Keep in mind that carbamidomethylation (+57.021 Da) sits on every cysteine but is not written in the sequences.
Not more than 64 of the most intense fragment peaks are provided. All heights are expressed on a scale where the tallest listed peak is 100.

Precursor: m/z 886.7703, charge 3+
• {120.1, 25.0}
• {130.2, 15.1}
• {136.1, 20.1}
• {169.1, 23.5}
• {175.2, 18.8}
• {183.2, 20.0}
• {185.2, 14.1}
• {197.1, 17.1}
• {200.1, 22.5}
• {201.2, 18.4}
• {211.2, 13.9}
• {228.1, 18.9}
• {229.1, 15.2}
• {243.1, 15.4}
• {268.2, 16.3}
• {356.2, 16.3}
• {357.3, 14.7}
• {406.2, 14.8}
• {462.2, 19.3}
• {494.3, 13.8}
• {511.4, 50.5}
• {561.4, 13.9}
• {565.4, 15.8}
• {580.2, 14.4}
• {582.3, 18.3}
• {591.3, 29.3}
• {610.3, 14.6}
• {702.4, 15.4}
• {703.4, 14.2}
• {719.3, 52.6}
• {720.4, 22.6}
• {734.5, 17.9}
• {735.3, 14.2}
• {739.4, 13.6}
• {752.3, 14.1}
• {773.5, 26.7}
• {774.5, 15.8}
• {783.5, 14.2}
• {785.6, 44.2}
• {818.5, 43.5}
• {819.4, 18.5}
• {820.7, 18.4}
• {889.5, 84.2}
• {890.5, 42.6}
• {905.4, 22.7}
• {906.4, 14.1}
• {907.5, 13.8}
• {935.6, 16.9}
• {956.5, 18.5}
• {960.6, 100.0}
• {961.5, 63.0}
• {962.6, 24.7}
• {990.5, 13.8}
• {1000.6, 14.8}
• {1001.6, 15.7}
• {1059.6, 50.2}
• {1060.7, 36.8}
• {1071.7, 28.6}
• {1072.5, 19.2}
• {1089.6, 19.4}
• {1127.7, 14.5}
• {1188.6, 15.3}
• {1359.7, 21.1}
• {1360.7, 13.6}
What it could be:
1. NLQSFEADLAPLGNEVAAVQEEASR: 0.99
Mods: none | Molecular formula: C113H180N32O42 | Theoretical neutral mass: 2657.2933 Da | Intensity explained: 55% | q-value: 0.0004 | Precursor neutral mass: 2657.289 Da | Order taken from the database: N1-L2, S4-D8, L9-A10, P11-L12, G13-N14, V19-Q20, E22-S24
Ion assignments: 175.2 -> y1+ +R | 462.2 -> y4+ +EAS | 591.3 -> y5+ +E | 818.5 -> y7+ +VQ | 889.5 -> y8+ +A | 960.6 -> y9+ +A | 1059.6 -> y10+ +V | 1188.6 -> y11+ +E | 1359.7 -> y13+ +GN | 785.6 -> y15++ +PL | 228.1 -> b2+ +NL | 356.2 -> b3+ +Q | 905.4 -> b8+ | 1089.6 -> b10+ +LA | 211.2 -> b2-NH3+ | 1000.6 -> b9-H2O+ | 200.1 -> a2+ | 702.4 -> b6-NH3+ or y6-NH3+ | 719.3 -> y6+ or b6+ | 120.1 -> immonium F | 819.4 -> y7+ isotope | 890.5 -> y8+ isotope | 906.4 -> b8+ isotope | 961.5 -> y9+ isotope | 1060.7 -> y10+ isotope | 1360.7 -> y13+ isotope

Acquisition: Species: Exaiptasia diaphana. Experimental condition: material: host tissue fraction (symbionts removed). Proteolytic enzyme: trypsin. These are HCD spectra acquired on Orbitrap Fusion Lumos. Expect fragment mass errors of up to 0.5 m/z.